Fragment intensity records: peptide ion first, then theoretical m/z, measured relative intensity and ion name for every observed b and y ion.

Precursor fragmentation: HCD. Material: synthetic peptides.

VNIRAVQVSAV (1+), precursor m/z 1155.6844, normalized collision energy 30
<pre>
214.1186,13% [b2]
327.2027,12% [b3]
483.3038,29% [b4]
554.3409,14% [b5]
653.4093,12% [b6]
781.4679,12% [b7]
829.4890,10% [y8]
942.5731,8% [y9]
1038.6055,26% [b10]
1056.6160,100% [y10]
</pre>

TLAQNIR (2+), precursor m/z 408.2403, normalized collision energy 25
<pre>
175.1190,2% [y1]
215.1390,23% [b2]
286.1761,2% [b3]
288.2030,1% [y2]
301.1745,3% [y5(2+)]
357.7165,4% [y6(2+)]
402.2459,6% [y3]
530.3045,15% [y4]
601.3416,100% [y5]
714.4257,4% [y6]
</pre>

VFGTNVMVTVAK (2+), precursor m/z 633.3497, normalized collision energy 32
<pre>
147.1128,18% [y1]
218.1499,24% [y2]
247.1441,49% [b2]
304.1656,17% [b3]
317.2183,14% [y3]
405.2133,3% [b4]
418.2660,40% [y4]
481.7706,2% [y9(2+)]
517.3344,26% [y5]
519.2562,7% [b5]
583.8156,4% [y11(2+)]
618.3246,3% [b6]
648.3749,66% [y6]
747.4433,23% [y7]
749.3651,3% [b7]
861.4863,30% [y8]
949.4811,1% [b9]
962.5339,15% [y9]
1019.5554,100% [y10]
1166.6238,15% [y11]
</pre>

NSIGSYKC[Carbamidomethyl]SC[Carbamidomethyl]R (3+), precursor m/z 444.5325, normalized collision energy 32
<pre>
175.1190,13% [y1]
202.0822,12% [b2]
291.6098,2% [y4(2+)]
315.1663,3% [b3]
335.1496,6% [y2]
355.6573,15% [y5(2+)]
422.1816,20% [y3]
437.1889,17% [y6(2+)]
480.7049,15% [y7(2+)]
509.2157,100% [y8(2+)]
565.7577,23% [y9(2+)]
582.2123,72% [y4]
609.2737,8% [y10(2+)]
710.3073,31% [y5]
873.3705,10% [y6]
960.4026,4% [y7]
1017.4241,14% [y8]
</pre>

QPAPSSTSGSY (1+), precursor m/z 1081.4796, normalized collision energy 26
<pre>
226.1186,3% [b2]
297.1557,5% [b3]
413.1667,1% [y4]
514.2144,6% [y5]
601.2464,9% [y6]
669.3203,5% [b7]
756.3522,2% [b8]
785.3312,100% [y8]
813.3737,3% [b9]
856.3683,24% [y9]
900.4058,8% [b10]
953.4211,8% [y10]
</pre>